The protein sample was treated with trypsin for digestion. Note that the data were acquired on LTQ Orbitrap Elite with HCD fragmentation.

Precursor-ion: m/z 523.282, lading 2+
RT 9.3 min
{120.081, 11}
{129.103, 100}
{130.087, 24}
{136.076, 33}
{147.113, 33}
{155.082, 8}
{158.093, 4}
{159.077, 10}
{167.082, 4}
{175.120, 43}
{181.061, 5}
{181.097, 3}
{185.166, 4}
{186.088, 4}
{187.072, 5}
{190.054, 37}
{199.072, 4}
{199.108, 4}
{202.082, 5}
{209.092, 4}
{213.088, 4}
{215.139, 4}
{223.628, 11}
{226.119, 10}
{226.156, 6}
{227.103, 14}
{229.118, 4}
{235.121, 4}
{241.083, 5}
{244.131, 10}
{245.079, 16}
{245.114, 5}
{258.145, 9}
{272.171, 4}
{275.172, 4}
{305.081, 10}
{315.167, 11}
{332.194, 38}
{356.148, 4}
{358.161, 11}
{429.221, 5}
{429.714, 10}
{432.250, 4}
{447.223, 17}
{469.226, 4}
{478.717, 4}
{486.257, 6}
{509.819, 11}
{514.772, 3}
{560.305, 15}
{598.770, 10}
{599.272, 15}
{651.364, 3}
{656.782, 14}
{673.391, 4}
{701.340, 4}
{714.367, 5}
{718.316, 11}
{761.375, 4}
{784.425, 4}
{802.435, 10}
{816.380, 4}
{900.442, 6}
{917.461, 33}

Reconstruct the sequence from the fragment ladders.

The neutral mass is 1044.549 Da for the 2+ precursor at m/z 523.282.

y fragments, read from the C-terminus, starting with one water and one proton (19.018):
y1 147.113: +128.095 = K
y2 275.172: +128.059 = Q
y3 332.194: +57.022 = G
y4 447.223: +115.029 = D
y5 560.305: +113.082 = L/I
y6 673.391: +113.086 = L/I
y7 802.435: +129.044 = E
y8 917.461: +115.026 = D
Delta mass, final y ion to intact peptide (MH+): 128.10 = K

Here is the b series, read from the N-terminus and starting from a proton (1.007):
b2 244.131: +243.124 = tentatively D + K, or R + S, order unknown
b4 486.257: +242.126 = tentatively E + L/I, or K + N, order unknown
b6 714.367: +228.110 = tentatively D + L/I, or E + V, or M + P, order unknown
Interval from the last b ion to the full peptide (MH+ less H2O): 313.18 = unidentified residues

Sequence matched: KDEILDGQK (theoretical mass 1044.545 Da). Caveat: nothing in these steps tells L from I.

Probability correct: 99%
Explained peaks: 129.10: y1-H2O; 130.09: y1-NH3; 147.11: y1; 226.12: b2-H2O; 227.10: b2-NH3; 235.12: b4-NH3++; 244.13: b2; 258.15: y2-NH3; 275.17: y2; 315.17: y3-NH3; 332.19: y3; 356.15: b3-NH3; 358.16: int(DEI); 447.22: y4; 469.23: b4-NH3; 486.26: b4; 514.77: parent-NH3++; 560.31: y5; 673.39: y6; 714.37: b6; 784.43: y7-H2O; 802.44: y7; 917.46: y8